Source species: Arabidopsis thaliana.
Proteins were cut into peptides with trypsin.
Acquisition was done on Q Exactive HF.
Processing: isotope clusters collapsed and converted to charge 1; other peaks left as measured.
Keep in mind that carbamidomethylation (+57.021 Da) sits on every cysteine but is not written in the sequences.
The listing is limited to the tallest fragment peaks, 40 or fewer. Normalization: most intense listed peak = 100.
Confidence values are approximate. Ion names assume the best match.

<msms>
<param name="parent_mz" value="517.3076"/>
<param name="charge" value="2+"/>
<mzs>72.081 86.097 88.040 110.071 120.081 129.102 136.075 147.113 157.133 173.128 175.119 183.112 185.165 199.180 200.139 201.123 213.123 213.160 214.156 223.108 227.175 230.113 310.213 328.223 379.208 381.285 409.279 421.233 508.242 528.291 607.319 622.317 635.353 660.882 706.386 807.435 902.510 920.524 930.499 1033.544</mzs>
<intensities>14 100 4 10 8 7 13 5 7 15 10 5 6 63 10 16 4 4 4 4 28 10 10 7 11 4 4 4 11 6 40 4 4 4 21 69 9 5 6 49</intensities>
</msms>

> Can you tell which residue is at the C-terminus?
R = arginine.

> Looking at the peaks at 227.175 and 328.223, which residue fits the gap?
For a gap of 101.048, the match is threonine (T), with residue mass 101.048.

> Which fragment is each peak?
175.119 -> y1, 379.208 -> y3, 607.319 -> y5, 706.386 -> y6, 807.435 -> y7, 920.524 -> y8, 227.175 -> b2, 328.223 -> b3, 902.510 -> y8-H2O, 310.213 -> b3-H2O, 409.279 -> b4-H2O, 199.180 -> a2, 173.128 -> internal TV-CO, 183.112 -> internal TV-H2O, 201.123 -> internal TV, 72.081 -> V immonium, 86.097 -> L/I immonium, 120.081 -> F immonium

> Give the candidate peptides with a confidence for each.
LLTVVEGFR - 0.99

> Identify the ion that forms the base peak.
m/z 86.097 is due to L/I immonium, that is, the immonium ion of leucine or isoleucine.

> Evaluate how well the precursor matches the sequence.
Calculated m/z 517.3057 implies an error of +3.7 ppm.

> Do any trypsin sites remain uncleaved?
No, none.

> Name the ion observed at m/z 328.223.
Peak m/z 328.223 -> b3: the first 3 residues (LLT), charge 1+.